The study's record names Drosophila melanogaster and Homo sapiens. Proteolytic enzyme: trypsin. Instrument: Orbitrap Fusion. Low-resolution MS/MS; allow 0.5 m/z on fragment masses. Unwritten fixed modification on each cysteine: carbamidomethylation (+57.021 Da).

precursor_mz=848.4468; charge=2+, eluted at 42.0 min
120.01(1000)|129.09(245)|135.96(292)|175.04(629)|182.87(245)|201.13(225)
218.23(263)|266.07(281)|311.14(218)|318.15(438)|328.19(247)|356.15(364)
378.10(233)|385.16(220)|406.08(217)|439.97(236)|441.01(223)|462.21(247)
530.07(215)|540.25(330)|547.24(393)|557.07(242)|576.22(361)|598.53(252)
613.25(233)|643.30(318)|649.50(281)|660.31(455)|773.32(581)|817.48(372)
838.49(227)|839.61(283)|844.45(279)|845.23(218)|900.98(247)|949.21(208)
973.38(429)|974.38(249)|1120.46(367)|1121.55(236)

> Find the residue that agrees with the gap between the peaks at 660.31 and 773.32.
The two peaks differ by 113.01; this matches leucine or isoleucine (L/I), residue mass 113.08.

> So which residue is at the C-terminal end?
K = lysine.

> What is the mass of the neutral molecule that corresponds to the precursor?
The neutral mass is 1694.879 Da, from (m/z − 1.00728) × 2.

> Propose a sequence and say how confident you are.
- LGFEEFEALLTDIAK 99%

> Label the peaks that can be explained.
mz,ion
120.01,F immonium
129.09,y(1)-H2O
201.13,y(2)-NH3
218.23,y(2)
318.15,b(3)
547.24,y(5)
576.22,b(5)
643.30,y(6)-NH3
660.31,y(6)
773.32,y(7)
839.61,p-H2O++
844.45,y(8)
973.38,y(9)
974.38,y(9) isotope
1120.46,y(10)
1121.55,y(10) isotope

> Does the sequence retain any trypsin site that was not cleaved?
None present.